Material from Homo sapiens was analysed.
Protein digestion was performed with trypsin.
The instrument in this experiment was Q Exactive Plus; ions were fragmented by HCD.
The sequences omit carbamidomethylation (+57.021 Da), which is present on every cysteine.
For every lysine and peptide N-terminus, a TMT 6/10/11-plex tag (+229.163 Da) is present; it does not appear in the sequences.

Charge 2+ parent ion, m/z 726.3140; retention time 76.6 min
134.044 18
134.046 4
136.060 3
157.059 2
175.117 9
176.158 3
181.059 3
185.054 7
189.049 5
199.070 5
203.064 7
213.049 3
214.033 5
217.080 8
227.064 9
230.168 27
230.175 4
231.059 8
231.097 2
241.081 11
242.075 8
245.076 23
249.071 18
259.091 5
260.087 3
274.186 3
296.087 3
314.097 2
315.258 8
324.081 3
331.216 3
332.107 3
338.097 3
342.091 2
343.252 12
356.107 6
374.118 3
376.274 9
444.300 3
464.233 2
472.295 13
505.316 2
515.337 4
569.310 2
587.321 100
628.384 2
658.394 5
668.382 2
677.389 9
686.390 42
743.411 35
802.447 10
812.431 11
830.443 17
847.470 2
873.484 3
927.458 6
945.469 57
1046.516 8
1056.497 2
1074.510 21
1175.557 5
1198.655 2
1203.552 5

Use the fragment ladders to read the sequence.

With m/z 726.3140 and charge 2+, the precursor has a neutral mass of 1450.613 Da.

The b-ion series, read from the N-terminus, with a start of 1.007 (one proton):
b1 343.252: +342.245 = L/I with the terminal +229.16
b2 472.295: +129.043 = E
b3 587.321: +115.026 = D
b4 686.390: +99.069 = V
b5 743.411: +57.021 = G
b6 830.443: +87.032 = S
b7 945.469: +115.026 = D
b8 1074.510: +129.041 = E
b9 1203.552: +129.042 = E
Step from the last b ion to MH+ less water: 230.06 = a gap consistent with D + D

Sequence with mass gaps: LEDVGSDEE<gap 230.06>. L stands for leucine or isoleucine, which have the same mass.

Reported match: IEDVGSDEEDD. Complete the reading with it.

230.06: DD, 230.054 by calculation
Peptide mass: 1450.615 Da (calculated).

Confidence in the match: 0.99
Ion assignments: 134.044 (y1+); 185.054 (internal SD-H2O); 203.064 (internal SD); 217.080 (internal ED-CO); 227.064 (internal ED-H2O); 230.168 (tag ion); 231.059 (y2-H2O+); 231.097 (internal EE-CO); 241.081 (internal EE-H2O); 242.075 (internal GSD-H2O); 245.076 (internal ED); 249.071 (y2+); 259.091 (internal EE); 260.087 (internal GSD); 314.097 (internal SDE-H2O); 315.258 (a1+); 332.107 (internal SDE); 343.252 (b1+); 356.107 (internal DEE-H2O); 374.118 (internal DEE); 444.300 (a2+); 472.295 (b2+); 569.310 (b3-H2O+); 587.321 (b3+); 658.394 (a4+); 668.382 (b4-H2O+); 686.390 (b4+); 743.411 (b5+); 802.447 (a6+); 812.431 (b6-H2O+); 830.443 (b6+); 927.458 (b7-H2O+); 945.469 (b7+); 1046.516 (a8+); 1056.497 (b8-H2O+); 1074.510 (b8+); 1175.557 (a9+); 1203.552 (b9+)